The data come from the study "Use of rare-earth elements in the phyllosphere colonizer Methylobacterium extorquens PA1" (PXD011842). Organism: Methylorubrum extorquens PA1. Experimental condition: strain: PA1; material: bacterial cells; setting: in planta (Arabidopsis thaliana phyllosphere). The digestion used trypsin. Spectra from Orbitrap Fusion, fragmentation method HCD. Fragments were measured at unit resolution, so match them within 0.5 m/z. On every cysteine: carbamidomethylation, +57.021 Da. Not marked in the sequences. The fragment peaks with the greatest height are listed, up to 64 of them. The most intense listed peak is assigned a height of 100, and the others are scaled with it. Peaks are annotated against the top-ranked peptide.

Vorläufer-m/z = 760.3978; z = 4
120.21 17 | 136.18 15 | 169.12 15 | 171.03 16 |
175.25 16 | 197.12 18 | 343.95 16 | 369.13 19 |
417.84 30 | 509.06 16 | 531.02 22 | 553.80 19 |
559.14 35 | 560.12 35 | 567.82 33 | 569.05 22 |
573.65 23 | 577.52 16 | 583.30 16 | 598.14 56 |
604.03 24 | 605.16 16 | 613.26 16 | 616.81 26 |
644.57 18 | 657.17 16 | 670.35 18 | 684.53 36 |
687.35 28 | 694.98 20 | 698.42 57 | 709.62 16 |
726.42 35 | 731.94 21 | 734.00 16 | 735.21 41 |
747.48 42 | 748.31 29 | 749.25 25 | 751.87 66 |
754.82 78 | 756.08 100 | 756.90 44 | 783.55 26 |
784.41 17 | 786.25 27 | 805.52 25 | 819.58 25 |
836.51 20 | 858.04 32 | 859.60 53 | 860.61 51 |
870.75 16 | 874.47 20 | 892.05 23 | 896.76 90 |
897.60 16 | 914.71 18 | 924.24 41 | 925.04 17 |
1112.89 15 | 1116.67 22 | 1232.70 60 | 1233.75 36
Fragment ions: y1 +R at 175.25; y5 at 559.14; y6 +K at 687.35; y11 at 1232.70; y11^2 at 616.81; y12^2 +Y at 698.42; y13^2 +L at 754.82; y14^2 +G at 783.55; y16^2 +PE at 896.76; y16^3 at 598.14; b10^2 at 567.82; y6-NH3 at 670.35; p-H2O^4 at 756.08; Imm-Y at 136.18; y11 13C at 1233.75
Matches: {"YREALGETITIPEGLYPGDYLKPVGMR": "very likely, 90%"}
Calculated mass: 3037.5583 Da
Share of listed intensity explained: 36%
Bond coverage: 9 of 26
Protein: Arginine--tRNA ligase (argS, A9W7L3)